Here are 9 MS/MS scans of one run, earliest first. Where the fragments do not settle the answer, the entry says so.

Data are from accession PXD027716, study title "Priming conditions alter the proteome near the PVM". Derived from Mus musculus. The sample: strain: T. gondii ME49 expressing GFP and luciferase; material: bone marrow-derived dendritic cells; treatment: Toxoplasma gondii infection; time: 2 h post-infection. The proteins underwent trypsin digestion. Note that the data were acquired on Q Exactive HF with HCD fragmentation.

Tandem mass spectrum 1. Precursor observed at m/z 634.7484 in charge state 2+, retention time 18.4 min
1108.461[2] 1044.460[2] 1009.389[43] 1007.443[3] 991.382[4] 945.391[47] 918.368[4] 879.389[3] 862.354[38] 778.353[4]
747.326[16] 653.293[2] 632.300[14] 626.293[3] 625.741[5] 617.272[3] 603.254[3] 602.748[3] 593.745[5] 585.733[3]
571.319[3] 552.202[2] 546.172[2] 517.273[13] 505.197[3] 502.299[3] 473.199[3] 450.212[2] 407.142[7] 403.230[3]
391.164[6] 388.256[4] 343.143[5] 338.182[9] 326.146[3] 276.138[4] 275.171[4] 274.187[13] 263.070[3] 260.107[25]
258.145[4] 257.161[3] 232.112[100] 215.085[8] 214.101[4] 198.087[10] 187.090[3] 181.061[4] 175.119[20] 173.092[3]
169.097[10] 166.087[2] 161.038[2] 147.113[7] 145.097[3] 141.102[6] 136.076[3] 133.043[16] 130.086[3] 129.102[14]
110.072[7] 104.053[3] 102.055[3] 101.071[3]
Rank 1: C[+57.0215]VM[+15.9949]DDDNEVR (confident, 99%)
Theoretical neutral mass: 1267.4809 Da
Bonds covered: 9 of 9
Neutral mass: 1267.482 Da
Fragment ions:
| m/z | ion |
|---|---|
| 102.055 | E immonium |
| 104.053 | M immonium |
| 133.043 | a1 |
| 175.119 | y1 |
| 232.112 | a2 |
| 257.161 | y2-NH3 |
| 260.107 | b2 |
| 263.070 | internal-M[+15.9949]D |
| 274.187 | y2 |
| 343.143 | b3-CH4SO |
| 403.230 | y3 |
| 407.142 | b3 |
| 473.199 | y8-CH4SO++ |
| 505.197 | y8++ |
| 517.273 | y4 |
| 602.748 | precursor-CH4SO++ |
| 603.254 | precursor-CH4SO++ M+1 |
| 625.741 | precursor-H2O++ |
| 632.300 | y5 |
| 747.326 | y6 |
| 862.354 | y7 |
| 945.391 | y8-CH4SO |
| 991.382 | y8-H2O |
| 1009.389 | y8 |
| 1044.460 | y9-CH4SO |
| 1108.461 | y9 |

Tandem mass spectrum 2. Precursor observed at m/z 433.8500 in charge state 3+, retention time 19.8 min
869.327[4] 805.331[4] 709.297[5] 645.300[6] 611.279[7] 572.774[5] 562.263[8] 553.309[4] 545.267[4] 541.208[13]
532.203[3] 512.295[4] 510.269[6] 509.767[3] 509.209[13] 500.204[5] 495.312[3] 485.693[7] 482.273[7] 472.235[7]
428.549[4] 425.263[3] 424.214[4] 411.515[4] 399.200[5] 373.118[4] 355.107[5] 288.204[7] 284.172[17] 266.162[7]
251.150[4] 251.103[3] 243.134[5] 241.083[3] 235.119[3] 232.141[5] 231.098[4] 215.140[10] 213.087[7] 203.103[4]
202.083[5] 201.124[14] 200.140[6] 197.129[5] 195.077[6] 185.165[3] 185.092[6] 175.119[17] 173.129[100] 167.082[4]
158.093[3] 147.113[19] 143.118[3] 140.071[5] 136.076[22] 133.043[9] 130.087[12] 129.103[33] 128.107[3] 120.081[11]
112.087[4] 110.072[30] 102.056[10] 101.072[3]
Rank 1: SLETC[+57.0215]M[+15.9949]YDHK (confident, 99%)
Theoretical neutral mass: 1298.5271 Da
Bonds covered: 8 of 9
Neutral mass: 1298.528 Da
Fragment ions:
| m/z | ion |
|---|---|
| 102.056 | E immonium |
| 110.072 | H immonium |
| 129.103 | y1-H2O |
| 130.087 | y1-NH3 |
| 133.043 | C(cam) immonium |
| 136.076 | Y immonium |
| 147.113 | y1 |
| 173.129 | a2 |
| 201.124 | b2 |
| 203.103 | internal-ET-CO |
| 213.087 | internal-ET-H2O |
| 215.140 | internal-LE-CO |
| 231.098 | internal-ET |
| 243.134 | internal-LE |
| 266.162 | y2-H2O |
| 284.172 | y2 |
| 399.200 | y3 |
| 485.693 | y7++ |
| 541.208 | y8-H2O++ |
| 562.263 | y4 |
| 645.300 | y5-CH4SO |
| 709.297 | y5 |
| 805.331 | y6-CH4SO |
| 869.327 | y6 |

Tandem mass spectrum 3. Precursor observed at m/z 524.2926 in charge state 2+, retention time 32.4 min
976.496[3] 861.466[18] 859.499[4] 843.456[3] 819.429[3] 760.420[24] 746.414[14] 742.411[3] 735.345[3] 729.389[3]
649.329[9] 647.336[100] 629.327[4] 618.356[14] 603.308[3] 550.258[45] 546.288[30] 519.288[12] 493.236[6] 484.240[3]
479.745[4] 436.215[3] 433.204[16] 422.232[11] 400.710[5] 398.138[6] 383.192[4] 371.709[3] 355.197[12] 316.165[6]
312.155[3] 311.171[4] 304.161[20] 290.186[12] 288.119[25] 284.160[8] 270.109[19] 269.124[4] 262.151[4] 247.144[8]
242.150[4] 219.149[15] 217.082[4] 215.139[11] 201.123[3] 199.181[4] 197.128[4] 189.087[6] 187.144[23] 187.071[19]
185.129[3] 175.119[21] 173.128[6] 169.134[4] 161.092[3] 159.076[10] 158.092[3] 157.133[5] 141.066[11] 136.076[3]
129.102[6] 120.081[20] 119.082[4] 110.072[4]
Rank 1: TSIQVSGISR (probable, 90%)
Theoretical neutral mass: 1046.5720 Da
Bonds covered: 6 of 9
Neutral mass: 1046.571 Da
Fragment ions:
| m/z | ion |
|---|---|
| 158.092 | y1-NH3 |
| 161.092 | a2 |
| 175.119 | y1 |
| 189.087 | b2 |
| 262.151 | y2 |
| 284.160 | b3-H2O |
| 519.288 | y5 |
| 618.356 | y6 |
| 729.389 | y7-NH3 |
| 746.414 | y7 |
| 859.499 | y8 |
Looks chimeric with: ADTLTLEER (2+, m/z 524.27): b2 187.071, b3 288.119, y2 304.161, y3 433.204, y4 546.288, y5 647.336, y6 760.420, y7 861.466, y8 976.496

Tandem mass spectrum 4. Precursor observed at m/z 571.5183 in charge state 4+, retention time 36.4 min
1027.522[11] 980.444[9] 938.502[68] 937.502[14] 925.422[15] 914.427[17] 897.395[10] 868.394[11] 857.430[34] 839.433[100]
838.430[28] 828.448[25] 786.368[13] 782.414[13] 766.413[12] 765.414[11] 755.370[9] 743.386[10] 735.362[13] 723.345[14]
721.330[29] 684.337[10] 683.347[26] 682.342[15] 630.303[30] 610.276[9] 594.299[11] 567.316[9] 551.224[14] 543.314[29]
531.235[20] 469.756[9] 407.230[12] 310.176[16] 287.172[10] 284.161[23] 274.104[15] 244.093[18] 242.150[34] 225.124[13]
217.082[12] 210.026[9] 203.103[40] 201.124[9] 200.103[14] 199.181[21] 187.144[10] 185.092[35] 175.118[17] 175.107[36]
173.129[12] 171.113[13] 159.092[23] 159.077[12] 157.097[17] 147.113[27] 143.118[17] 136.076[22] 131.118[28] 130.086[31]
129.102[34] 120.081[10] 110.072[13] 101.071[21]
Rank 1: KLTEAM[+15.9949]GGGWQQEQFEHYK (probable, 90%)
Theoretical neutral mass: 2282.0426 Da
Bonds covered: 5 of 18
Neutral mass: 2282.044 Da
Fragment ions:
| m/z | ion |
|---|---|
| 101.071 | Q immonium |
| 110.072 | H immonium |
| 120.081 | F immonium |
| 129.102 | y1-H2O |
| 130.086 | y1-NH3 |
| 136.076 | Y immonium |
| 147.113 | y1 |
| 159.092 | W immonium |
| 310.176 | y2 |
| 543.314 | b5 |
| 610.276 | y9-NH3++ |
| 723.345 | y5 |
| 897.395 | y15-H2O++ |
| 980.444 | y7 |
Looks chimeric with: TDGFGIDTC[+57.0215]R (2+, m/z 571.25): y1 175.118, b2 217.082, b3 274.104, y4 551.224, y6 721.330, y7 868.394, y8 925.422

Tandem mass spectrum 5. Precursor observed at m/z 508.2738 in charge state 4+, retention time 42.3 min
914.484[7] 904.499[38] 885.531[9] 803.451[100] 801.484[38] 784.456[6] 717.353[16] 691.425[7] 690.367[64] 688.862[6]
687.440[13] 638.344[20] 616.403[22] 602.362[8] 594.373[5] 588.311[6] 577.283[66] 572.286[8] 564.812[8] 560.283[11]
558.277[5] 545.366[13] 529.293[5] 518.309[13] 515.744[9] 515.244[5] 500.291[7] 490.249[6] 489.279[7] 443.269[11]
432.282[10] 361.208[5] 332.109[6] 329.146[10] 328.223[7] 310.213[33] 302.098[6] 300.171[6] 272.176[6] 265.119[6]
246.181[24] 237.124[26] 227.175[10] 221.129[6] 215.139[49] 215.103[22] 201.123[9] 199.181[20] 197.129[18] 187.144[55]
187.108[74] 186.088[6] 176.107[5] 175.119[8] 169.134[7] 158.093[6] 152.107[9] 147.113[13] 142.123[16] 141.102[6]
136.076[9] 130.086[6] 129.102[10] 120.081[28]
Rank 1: EDLDLPPEHVPPPPRPPK (possible, 60%)
Neutral mass: 2029.066 Da
Fragment ions:
| m/z | ion |
|---|---|
| 129.102 | y1-H2O |
| 130.086 | y1-NH3 |
| 147.113 | y1 |
| 443.269 | y8++ |
| 594.373 | y5 |
| 691.425 | y6 |
| 885.531 | y8 |

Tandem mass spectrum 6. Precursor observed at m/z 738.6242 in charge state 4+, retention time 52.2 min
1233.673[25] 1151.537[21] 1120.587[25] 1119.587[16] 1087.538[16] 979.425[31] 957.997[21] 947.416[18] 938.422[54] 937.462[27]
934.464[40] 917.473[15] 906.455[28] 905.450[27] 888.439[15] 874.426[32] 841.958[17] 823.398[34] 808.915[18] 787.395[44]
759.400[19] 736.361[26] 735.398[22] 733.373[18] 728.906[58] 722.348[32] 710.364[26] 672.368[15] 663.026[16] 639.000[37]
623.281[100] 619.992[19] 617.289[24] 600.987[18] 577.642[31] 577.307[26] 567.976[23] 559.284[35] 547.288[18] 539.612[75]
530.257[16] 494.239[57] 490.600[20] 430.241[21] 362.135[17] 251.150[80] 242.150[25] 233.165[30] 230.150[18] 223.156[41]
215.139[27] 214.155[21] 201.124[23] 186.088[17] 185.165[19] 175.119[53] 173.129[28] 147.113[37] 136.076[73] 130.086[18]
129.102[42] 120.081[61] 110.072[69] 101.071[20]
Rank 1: HLTTSITTLNHLHM[+15.9949]LAGGVDSLEAM[+15.9949]TR (confident, 99%)
Theoretical neutral mass: 2950.4641 Da
Bonds covered: 13 of 26
Neutral mass: 2950.468 Da
Fragment ions:
| m/z | ion |
|---|---|
| 110.072 | H immonium |
| 173.129 | internal-SI-CO |
| 175.119 | y1 |
| 186.088 | internal-AGG |
| 201.124 | internal-SI |
| 215.139 | internal-LT |
| 223.156 | a2 |
| 242.150 | internal-LAG |
| 251.150 | b2 |
| 430.241 | y4-CH4SO |
| 490.600 | b13+++ |
| 494.239 | y4 |
| 539.612 | b14+++ |
| 559.284 | y5-CH4SO |
| 577.307 | b15+++ |
| 577.642 | b15+++ M+1 |
| 600.987 | b16+++ |
| 619.992 | b17+++ |
| 623.281 | y5 |
| 639.000 | b18+++ |
| 672.368 | y6-CH4SO |
| 710.364 | b20+++ |
| 735.398 | b13++ |
| 736.361 | y6 |
| 759.400 | y7-CH4SO |
| 808.915 | b14++ |
| 823.398 | y7 |
| 874.426 | y8-CH4SO |
| 938.422 | y8 |
| 957.997 | b18++ |
| 1087.538 | y11-CH4SO |
| 1151.537 | y11 |

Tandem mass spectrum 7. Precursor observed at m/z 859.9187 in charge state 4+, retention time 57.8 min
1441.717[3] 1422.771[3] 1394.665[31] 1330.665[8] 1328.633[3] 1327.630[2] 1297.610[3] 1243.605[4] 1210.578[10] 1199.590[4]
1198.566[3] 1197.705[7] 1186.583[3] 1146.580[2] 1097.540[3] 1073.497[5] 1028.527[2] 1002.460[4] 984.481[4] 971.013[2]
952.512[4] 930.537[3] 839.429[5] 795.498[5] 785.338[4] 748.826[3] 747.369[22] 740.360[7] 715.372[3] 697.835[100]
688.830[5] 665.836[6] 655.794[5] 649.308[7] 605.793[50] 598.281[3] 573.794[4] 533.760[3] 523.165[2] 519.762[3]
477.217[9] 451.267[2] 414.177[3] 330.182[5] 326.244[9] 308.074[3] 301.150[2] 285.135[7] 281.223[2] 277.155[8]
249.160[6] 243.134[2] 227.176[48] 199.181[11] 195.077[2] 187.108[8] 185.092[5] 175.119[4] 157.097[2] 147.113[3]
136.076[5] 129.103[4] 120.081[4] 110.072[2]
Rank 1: FHEFHSPALEDADFENKPM[+15.9949]ILLVGQYSTGK (confident, 99%)
Theoretical neutral mass: 3435.6445 Da
Bonds covered: 14 of 29
Neutral mass: 3435.646 Da
Fragment ions:
| m/z | ion |
|---|---|
| 110.072 | H immonium |
| 120.081 | F immonium |
| 129.103 | y1-H2O |
| 136.076 | Y immonium |
| 147.113 | y1 |
| 187.108 | y2-NH3 |
| 285.135 | b2 |
| 414.177 | b3 |
| 477.217 | b8++ |
| 533.760 | b9++ |
| 598.281 | b10++ |
| 655.794 | b11++ |
| 740.360 | y7 |
| 748.826 | b13++ |
| 785.338 | b6 |
| 839.429 | y8 |
| 952.512 | y9 |
| 971.013 | y17++ |
| 1028.527 | y18++ |
| 1422.771 | y13 |
Looks chimeric with: LLVPSPEGM[+15.9949]SEIYLR (2+, m/z 860.45): y1 175.119, b2 227.176, b3 326.244, y3 451.267, y8 984.481, y10 1210.578, y11 1297.610, y12 1394.665

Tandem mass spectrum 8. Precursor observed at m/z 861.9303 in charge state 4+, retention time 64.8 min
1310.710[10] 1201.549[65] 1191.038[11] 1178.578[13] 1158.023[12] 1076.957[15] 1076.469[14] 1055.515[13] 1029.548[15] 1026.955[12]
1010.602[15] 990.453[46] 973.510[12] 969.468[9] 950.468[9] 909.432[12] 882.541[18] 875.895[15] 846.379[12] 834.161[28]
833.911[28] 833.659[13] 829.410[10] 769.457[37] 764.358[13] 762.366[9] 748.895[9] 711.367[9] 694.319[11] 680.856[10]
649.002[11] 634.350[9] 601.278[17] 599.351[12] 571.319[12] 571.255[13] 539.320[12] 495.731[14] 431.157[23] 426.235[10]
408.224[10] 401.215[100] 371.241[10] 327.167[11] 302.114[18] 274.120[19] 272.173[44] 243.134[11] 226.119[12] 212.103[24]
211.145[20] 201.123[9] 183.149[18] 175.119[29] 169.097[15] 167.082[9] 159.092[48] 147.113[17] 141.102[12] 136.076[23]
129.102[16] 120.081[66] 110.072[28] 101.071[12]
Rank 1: IPAGTVLEIAVGALHHDPEHWPNPETFDPER (probable, 90%)
Theoretical neutral mass: 3443.6899 Da
Bonds covered: 11 of 30
Neutral mass: 3443.692 Da
Fragment ions:
| m/z | ion |
|---|---|
| 110.072 | H immonium |
| 120.081 | F immonium |
| 141.102 | internal-PA-CO |
| 159.092 | W immonium |
| 169.097 | internal-PA |
| 175.119 | y1 |
| 183.149 | a2 |
| 201.123 | internal-TV |
| 211.145 | b2 |
| 212.103 | internal-PN |
| 226.119 | internal-PAG |
| 243.134 | internal-LE |
| 327.167 | internal-PAGT |
| 401.215 | y3 |
| 426.235 | internal-PAGTV |
| 495.731 | y8++ |
| 539.320 | b6 |
| 601.278 | y10++ |
| 694.319 | y11++ |
| 764.358 | y6 |
| 833.659 | y30++++ |
| 833.911 | y30++++ M+1 |
| 834.161 | y30++++ M+2 |
| 875.895 | y14++ |
| 969.468 | y25+++ |
| 990.453 | y8 |
| 1029.548 | b20++ |
| 1191.038 | y20++ |
| 1201.549 | y10 |

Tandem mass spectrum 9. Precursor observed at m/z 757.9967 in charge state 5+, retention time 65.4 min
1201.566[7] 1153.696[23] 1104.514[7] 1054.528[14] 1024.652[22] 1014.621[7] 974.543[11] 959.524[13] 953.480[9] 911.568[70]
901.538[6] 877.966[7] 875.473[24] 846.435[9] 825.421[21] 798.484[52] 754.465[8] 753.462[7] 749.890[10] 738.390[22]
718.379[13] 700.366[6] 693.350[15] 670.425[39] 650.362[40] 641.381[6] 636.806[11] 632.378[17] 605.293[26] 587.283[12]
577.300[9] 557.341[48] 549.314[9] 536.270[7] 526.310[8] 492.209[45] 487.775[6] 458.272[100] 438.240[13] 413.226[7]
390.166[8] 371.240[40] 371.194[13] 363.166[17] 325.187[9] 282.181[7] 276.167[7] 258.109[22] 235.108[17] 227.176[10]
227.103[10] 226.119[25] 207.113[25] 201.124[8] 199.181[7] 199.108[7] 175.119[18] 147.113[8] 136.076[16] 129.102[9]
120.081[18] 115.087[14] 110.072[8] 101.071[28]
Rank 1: ALHNLTPQVPEYIAM[+15.9949]HVFPALLLM[+15.9949]TQSPDLHTR (probable, 90%)
Theoretical neutral mass: 3784.9433 Da
Bonds covered: 14 of 32
Neutral mass: 3784.947 Da
Fragment ions:
| m/z | ion |
|---|---|
| 101.071 | Q immonium |
| 110.072 | H immonium |
| 120.081 | F immonium |
| 136.076 | Y immonium |
| 175.119 | y1 |
| 276.167 | y2 |
| 282.181 | internal-PAL |
| 325.187 | internal-PQV |
| 390.166 | internal-PEY |
| 413.226 | y3 |
| 438.240 | b8++ |
| 487.775 | b9++ |
| 526.310 | y4 |
| 549.314 | b5 |
| 650.362 | b6 |
| 693.350 | b18+++ |
| 738.390 | y6 |
| 825.421 | y7 |
| 846.435 | y15-NH3++ |
| 875.473 | b8 |
| 953.480 | y8 |
| 974.543 | b9 |
| 1054.528 | y9 |
| 1201.566 | y10 |